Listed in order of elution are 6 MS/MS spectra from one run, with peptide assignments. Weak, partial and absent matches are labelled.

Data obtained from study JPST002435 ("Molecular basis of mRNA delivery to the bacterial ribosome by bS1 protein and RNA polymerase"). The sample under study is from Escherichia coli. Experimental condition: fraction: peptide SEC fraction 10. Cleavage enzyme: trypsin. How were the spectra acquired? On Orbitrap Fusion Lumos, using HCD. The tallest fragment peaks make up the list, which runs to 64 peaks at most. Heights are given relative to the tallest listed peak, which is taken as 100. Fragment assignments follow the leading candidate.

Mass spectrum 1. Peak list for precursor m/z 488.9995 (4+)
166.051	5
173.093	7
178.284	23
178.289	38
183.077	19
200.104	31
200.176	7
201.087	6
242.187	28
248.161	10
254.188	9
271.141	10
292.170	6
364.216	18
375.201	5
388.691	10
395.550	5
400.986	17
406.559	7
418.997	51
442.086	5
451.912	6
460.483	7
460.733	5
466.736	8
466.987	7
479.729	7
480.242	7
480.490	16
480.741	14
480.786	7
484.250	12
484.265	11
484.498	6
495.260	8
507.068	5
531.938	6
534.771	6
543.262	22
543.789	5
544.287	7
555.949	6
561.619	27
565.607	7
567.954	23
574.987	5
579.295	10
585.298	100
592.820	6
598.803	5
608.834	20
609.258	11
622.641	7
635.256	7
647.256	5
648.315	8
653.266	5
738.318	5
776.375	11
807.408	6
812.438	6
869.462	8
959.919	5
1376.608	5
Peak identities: b2-NH3 = 183.077 | b2 = 200.104 | b3 = 271.141 | y13^3+ = 451.912 | y4 = 484.265 | precursor-H2O^4+ = 484.498 | y16^3+ = 561.619 | y17^3+ = 585.298 | y12^2+ = 608.834 | y8 = 812.438 | y9 = 869.462
Call: AQAAEEHPLHGGTGIAHTR
Posterior probability: 0.90

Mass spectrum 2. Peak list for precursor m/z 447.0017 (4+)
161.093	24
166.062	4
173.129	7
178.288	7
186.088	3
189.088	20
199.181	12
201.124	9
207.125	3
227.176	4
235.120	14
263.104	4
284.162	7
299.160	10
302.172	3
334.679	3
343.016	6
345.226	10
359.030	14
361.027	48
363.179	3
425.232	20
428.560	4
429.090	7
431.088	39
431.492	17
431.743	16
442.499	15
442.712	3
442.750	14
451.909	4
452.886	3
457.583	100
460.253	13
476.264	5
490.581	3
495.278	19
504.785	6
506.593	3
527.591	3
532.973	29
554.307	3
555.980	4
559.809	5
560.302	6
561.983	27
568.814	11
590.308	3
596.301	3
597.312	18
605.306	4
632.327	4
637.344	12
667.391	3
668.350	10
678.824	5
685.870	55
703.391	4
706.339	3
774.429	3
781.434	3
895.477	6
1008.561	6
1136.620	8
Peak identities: a2 = 161.093 | int SL-CO = 173.129 | b2 = 189.088 | int LI-CO = 199.181 | int SL = 201.124 | int PH-CO = 207.125 | int LI = 227.176 | int PH = 235.120 | b3-H2O = 284.162 | y5^2+ = 299.160 | b3 = 302.172 | y6^2+ = 334.679 | y3 = 345.226 | int PHQ = 363.179 | y11^3+ = 425.232 | precursor-H2O^4+ = 442.499 | precursor-NH3^4+ = 442.750 | y12^3+ = 457.583 | y4 = 460.253 | int IPHQ = 476.264 | y13^3+ = 495.278 | y9^2+ = 504.785 | y14^3+ = 532.973 | y10-H2O^2+ = 559.809 | y10-NH3^2+ = 560.302 | y15^3+ = 561.983 | y10^2+ = 568.814 | int PHQLN = 590.308 | y5 = 597.312 | y11^2+ = 637.344 | y6 = 668.350 | y12^2+ = 685.870 | int PHQLNI = 703.391 | y7 = 781.434 | y8 = 895.477 | y9 = 1008.561 | y10 = 1136.620
Call: TSLIPHQLNIAHDVGR[+14.0157]
Posterior probability: 0.65
Other candidates: TSLIPHQLNIAHD[+14.0157]VGR, probability 0.20; none of these, probability 0.15
The peaks do not settle the modification site.

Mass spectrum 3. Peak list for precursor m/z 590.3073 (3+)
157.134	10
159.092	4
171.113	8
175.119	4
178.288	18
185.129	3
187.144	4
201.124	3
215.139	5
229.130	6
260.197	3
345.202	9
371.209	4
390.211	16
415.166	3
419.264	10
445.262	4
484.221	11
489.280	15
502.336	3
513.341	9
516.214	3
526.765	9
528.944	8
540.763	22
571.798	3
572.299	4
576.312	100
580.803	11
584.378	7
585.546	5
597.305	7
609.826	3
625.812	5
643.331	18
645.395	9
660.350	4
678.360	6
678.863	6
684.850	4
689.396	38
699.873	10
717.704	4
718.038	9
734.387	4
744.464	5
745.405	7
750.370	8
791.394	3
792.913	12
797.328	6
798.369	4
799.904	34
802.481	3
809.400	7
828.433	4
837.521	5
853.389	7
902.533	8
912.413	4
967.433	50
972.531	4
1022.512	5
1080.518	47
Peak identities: no assignments
Call: unassigned

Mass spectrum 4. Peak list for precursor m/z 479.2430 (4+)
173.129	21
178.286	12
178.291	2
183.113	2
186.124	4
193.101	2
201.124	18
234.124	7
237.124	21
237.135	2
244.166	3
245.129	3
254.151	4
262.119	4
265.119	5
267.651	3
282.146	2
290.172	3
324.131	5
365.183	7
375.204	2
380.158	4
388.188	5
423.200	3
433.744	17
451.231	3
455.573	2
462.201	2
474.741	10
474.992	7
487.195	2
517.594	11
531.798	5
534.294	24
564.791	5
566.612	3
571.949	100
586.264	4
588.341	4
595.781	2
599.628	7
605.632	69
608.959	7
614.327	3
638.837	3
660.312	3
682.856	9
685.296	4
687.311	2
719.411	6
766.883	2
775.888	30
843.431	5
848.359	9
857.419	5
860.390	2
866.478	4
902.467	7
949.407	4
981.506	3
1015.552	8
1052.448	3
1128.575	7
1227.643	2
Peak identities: a2 = 173.129 | b2-H2O = 183.113 | int GK = 186.124 | b2 = 201.124 | int TY-CO = 237.124 | int HV = 237.135 | int PF = 245.129 | int TY = 265.119 | y4^2+ = 267.651 | y2 = 290.172 | int GEH = 324.131 | int PFE[+14.0157] = 388.188 | int GEHV = 423.200 | y7^2+ = 433.744 | y11^3+ = 455.573 | precursor-H2O^4+ = 474.741 | precursor-H2O^4+ M+1 = 474.992 | int YGEH = 487.195 | y13^3+ = 517.594 | y4 = 534.294 | y9^2+ = 564.791 | y14^3+ = 571.949 | y15^3+ = 605.632 | y10^2+ = 614.327 | y11^2+ = 682.856 | b6 = 687.311 | y6 = 719.411 | y13-H2O^2+ = 766.883 | y13^2+ = 775.888 | y14^2+ = 857.419 | y7 = 866.478 | y8 = 981.506 | y9 = 1128.575 | y10 = 1227.643
Call: VTYGEHVFDFGKPFE[+14.0157]K
Posterior probability: 0.85
Other candidates: none of these, probability 0.15

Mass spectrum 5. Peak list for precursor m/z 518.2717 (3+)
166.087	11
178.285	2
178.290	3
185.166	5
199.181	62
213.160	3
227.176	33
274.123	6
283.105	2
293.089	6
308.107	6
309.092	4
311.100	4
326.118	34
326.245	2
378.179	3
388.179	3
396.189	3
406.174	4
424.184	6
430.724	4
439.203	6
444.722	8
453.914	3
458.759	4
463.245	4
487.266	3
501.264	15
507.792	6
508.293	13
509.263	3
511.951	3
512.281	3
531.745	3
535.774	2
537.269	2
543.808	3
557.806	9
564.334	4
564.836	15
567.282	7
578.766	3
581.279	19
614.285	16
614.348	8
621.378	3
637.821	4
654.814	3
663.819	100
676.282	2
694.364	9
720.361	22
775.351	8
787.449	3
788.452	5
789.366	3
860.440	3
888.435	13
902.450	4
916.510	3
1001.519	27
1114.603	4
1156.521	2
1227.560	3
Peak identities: y1 = 166.087 | int LV-CO = 185.166 | a2 = 199.181 | int LV = 213.160 | b2 = 227.176 | int LC[+57.0215] = 274.123 | y2-H2O = 308.107 | y2 = 326.118 | b3 = 326.245 | y3 = 439.203 | b9^2+ = 501.264 | b10^2+ = 557.806 | y9^2+ = 578.766 | y10^2+ = 614.285 | b11^2+ = 614.348 | y11-H2O^2+ = 654.814 | y11^2+ = 663.819 | b12^2+ = 694.364 | y12^2+ = 720.361 | b9 = 1001.519 | b10 = 1114.603 | y9 = 1156.521 | y10 = 1227.560
Call: LLVANTHDHILC[+57.0215]F
Posterior probability: 0.99

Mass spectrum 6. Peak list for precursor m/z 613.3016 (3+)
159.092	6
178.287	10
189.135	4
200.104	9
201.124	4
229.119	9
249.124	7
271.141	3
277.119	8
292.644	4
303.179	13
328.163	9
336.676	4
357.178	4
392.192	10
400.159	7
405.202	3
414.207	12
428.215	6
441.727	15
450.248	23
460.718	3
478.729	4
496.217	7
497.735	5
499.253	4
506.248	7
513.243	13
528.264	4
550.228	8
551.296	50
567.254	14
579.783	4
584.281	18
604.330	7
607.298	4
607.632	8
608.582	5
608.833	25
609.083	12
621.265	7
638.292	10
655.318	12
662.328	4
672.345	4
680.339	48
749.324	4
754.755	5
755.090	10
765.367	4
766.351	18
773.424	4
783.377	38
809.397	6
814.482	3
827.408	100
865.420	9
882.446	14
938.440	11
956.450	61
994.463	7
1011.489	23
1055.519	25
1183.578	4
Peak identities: y1 = 189.135 | int AQ = 200.104 | int VE-CO = 201.124 | int VE = 229.119 | int TF = 249.124 | int AAQ = 271.141 | int EF = 277.119 | y2 = 303.179 | int QVE = 357.178 | b4 = 400.159 | y6-H2O^2+ = 405.202 | y6^2+ = 414.207 | int AQVE = 428.215 | y3 = 450.248 | y7^2+ = 478.729 | b5-NH3 = 496.217 | b5 = 513.243 | y8^2+ = 528.264 | y4 = 551.296 | b6-NH3 = 567.254 | b6 = 584.281 | precursor-H2O^3+ = 607.298 | precursor-NH3^3+ = 607.632 | b7-NH3 = 638.292 | b7 = 655.318 | y5-H2O = 662.328 | y5 = 680.339 | b8-H2O = 765.367 | b8-NH3 = 766.351 | b8 = 783.377 | y6-H2O = 809.397 | y6 = 827.408 | b9-NH3 = 865.420 | b9 = 882.446 | y7-H2O = 938.440 | y7 = 956.450 | b10-NH3 = 994.463 | b10 = 1011.489 | y8 = 1055.519 | y9 = 1183.578
Call: NGNNLAAQVEFETFNR[+14.0157]
Posterior probability: 0.90